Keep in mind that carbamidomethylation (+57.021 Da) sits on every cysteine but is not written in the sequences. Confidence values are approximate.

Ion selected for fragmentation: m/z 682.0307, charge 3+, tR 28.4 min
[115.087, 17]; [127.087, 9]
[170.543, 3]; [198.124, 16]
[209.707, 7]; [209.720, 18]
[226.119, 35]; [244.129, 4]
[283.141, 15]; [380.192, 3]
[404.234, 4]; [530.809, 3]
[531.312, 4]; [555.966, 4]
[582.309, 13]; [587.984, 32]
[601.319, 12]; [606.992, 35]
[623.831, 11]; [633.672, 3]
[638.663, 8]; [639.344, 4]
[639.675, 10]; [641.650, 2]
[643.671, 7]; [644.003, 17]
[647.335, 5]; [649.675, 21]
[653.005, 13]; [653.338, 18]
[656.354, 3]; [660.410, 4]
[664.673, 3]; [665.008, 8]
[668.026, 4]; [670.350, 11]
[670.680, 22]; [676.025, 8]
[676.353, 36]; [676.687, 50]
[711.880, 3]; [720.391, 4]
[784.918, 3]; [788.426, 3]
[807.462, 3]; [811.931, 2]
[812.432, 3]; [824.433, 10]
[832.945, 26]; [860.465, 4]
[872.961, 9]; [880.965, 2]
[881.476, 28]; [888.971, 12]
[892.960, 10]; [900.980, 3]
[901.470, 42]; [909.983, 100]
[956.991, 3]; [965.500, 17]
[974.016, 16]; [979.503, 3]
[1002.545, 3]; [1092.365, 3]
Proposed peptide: PQGPPQQGGHPRPPRGRPQ (confident)
Theoretical neutral mass: 2043.0623 Da
Mass error: +3.9 ppm
Bond coverage: 9 of 18
Protein: Salivary acidic proline-rich phosphoprotein 1/2 (PRH1, P02810)
Residues whose order the peaks leave open: P5-Q6, G8-H10, P11-R12, P13-R17, P18-Q19
Annotation:
m/z 198.124: a2
m/z 226.119: b2
m/z 244.129: y2
m/z 283.141: b3
m/z 380.192: b4
m/z 404.234: y7++
m/z 530.809: y9++
m/z 531.312: y9++ iso1
m/z 587.984: y16+++
m/z 606.992: y17+++
m/z 649.675: y18+++
m/z 656.354: y12++
m/z 676.025: p-H2O+++
m/z 676.353: p-NH3+++
m/z 676.687: p-NH3+++ iso1
m/z 711.880: y13-NH3++
m/z 720.391: y13++
m/z 807.462: y7
m/z 824.433: y15-NH3++
m/z 832.945: y15++
m/z 872.961: y16-NH3++
m/z 881.476: y16++
m/z 900.980: b17++
m/z 901.470: y17-NH3++
m/z 909.983: y17++
m/z 965.500: y18-NH3++
m/z 974.016: y18++

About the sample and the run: Sample source (organism): Homo sapiens. Conditions of this sample: material: stimulated saliva; extract: LysC and trypsin digest; method: nano-LC C18 reversed phase, Q Exactive HF, top12 DDA HCD. The fragmentation method was HCD.